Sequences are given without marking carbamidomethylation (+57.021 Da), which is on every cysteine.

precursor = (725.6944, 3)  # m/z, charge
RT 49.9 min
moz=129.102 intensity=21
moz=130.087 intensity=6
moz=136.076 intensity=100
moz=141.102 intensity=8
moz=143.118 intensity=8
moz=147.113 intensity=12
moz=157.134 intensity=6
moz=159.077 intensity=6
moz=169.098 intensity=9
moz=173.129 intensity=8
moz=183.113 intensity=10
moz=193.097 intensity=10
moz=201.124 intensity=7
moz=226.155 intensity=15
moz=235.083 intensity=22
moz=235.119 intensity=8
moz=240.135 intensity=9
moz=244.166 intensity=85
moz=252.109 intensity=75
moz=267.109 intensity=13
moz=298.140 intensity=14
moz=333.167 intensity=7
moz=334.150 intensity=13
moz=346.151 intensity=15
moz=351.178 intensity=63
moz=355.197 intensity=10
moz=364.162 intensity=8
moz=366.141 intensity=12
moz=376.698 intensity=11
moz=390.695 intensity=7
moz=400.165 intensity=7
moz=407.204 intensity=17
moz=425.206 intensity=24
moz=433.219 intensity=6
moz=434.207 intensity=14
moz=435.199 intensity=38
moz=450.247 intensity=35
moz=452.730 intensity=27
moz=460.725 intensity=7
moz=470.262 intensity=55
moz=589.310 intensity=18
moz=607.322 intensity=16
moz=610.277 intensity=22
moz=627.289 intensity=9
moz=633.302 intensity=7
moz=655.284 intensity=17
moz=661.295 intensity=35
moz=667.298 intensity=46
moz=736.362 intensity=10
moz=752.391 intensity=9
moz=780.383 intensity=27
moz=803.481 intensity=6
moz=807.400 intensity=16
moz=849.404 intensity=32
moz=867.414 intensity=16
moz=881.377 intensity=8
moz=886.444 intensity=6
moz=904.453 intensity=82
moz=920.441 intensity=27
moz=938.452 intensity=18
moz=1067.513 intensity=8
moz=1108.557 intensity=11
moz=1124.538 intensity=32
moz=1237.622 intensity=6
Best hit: NHVVCGISAIGYPAEHPEPK
Certainty: confident
Lower-ranked matches: -
Modified residues: only the fixed ones; Elemental formula: C96H147N27O29S; Mass error: +1.6 ppm; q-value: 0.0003; Source protein: Nitroreductase family protein (TDE_0708, Q73PT8); Taxon: Treponema denticola; Neutral mass: 2174.061 Da
Fragment ions:
mz,ion
147.113,y1+ +K
244.166,y2+ +P
470.262,y4+ +PE
607.322,y5+ +H
736.362,y6+ +E
807.400,y7+ +A
904.453,y8+ +P
452.730,y8++
1067.513,y9+ +Y
1124.538,y10+ +G
1237.622,y11+ +I
252.109,b2+ +NH
351.178,b3+ +V
450.247,b4+ +V
610.277,b5+ +C
667.298,b6+ +G
334.150,b6++
780.383,b7+ +I
390.695,b7++
867.414,b8+ +S
434.207,b8++
938.452,b9+ +A
1108.557,b11+ +IG
129.102,y1-H2O+
130.087,y1-NH3+
226.155,y2-H2O+
355.197,y3-H2O+
589.310,y5-H2O+
886.444,y8-H2O+
235.083,b2-NH3+
333.167,b3-H2O+
433.219,b4-NH3+
849.404,b8-H2O+
425.206,b8-H2O++
920.441,b9-H2O+
460.725,b9-H2O++
752.391,a7+
141.102,int PA-CO
159.077,int SA
169.098,int PA
173.129,int IS-CO
183.113,int IS-H2O
201.124,int IS
235.119,int HP
267.109,int EH
298.140,int PAE
346.151,int EHP-H2O
364.162,int EHP
435.199,int PAEH
661.295,int PAEHPE
136.076,immonium Y

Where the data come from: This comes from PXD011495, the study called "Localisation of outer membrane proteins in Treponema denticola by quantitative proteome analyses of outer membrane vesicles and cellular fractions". Source organism: Treponema denticola ATCC 35405. Digested with trypsin. The peptide ions were fragmented by HCD; the mass spectrometer was Q Exactive.